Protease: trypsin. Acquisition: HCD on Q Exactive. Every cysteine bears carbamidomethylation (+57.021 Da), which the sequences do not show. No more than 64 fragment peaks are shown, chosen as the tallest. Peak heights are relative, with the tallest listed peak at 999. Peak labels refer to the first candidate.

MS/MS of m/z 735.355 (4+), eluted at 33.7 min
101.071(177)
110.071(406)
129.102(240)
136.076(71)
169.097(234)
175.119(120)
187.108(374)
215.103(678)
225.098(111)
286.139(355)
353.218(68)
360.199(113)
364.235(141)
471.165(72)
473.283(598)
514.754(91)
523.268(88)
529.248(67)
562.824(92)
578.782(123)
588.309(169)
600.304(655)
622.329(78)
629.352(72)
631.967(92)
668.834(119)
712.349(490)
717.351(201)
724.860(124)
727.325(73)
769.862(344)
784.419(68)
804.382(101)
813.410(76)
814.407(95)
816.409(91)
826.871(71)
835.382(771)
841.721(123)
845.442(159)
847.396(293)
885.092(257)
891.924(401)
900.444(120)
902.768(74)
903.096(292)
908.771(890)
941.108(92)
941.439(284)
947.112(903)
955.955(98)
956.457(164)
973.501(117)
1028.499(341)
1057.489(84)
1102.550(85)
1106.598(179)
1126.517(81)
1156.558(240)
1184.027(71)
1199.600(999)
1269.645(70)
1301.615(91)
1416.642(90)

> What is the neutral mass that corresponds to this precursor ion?
By the relation M = (m/z − 1.00728) × 4, M is 2937.391 Da.

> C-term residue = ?
Residue: arginine (R).

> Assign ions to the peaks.
- 175.12: y1+ +R
- 360.20: y3+ +GQ
- 473.28: y4+ +I
- 588.31: y5+ +D
- 717.35: y6+ +E
- 845.44: y7+ +K
- 973.50: y8+ +Q
- 1102.55: y9+ +E
- 1199.60: y10+ +P
- 600.30: y10++
- 668.83: y11++ +H
- 712.35: y12++ +S
- 769.86: y13++ +D
- 835.38: y14++ +M
- 891.92: y15++ +L
- 955.96: y16++ +Q
- 804.38: y20+++
- 847.40: y21+++ +E
- 885.09: y22+++ +L
- 908.77: y23+++ +A
- 947.11: y24+++ +D
- 215.10: b2+ +VD
- 286.14: b3+ +A
- 813.41: b7+
- 900.44: b8+ +S
- 1028.50: b9+ +Q
- 514.75: b9++
- 1156.56: b10+ +Q
- 578.78: b10++
- 1269.65: b11+ +L
- 826.87: y14-NH3++
- 187.11: a2+
- 225.10: int(SH)
- 471.17: int(MDSH)
- 727.33: int(PEQKED)
- 101.07: immonium Q
- 110.07: immonium H
- 956.46: y16++ isotope

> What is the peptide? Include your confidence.
* VDALERESQQLMDSHPEQKEDIGQR: very high, 99%

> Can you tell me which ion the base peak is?
It is y10+ at m/z 1199.600: the last 10 residues (PEQKEDIGQR), charge 1+.

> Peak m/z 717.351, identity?
The ion y6+ gives the peak at m/z 717.351; it corresponds to the last 6 residues (EDIGQR), charge 1+.

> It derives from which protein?
Spectrin beta chain, erythrocytic (SPTB, P11277), residues 1011 to 1035.

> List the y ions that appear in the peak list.
y1, y3, y4, y5, y6, y7, y8, y9, y10, y11, y12, y13, y14, y15, y16, y20, y21, y22, y23 and y24.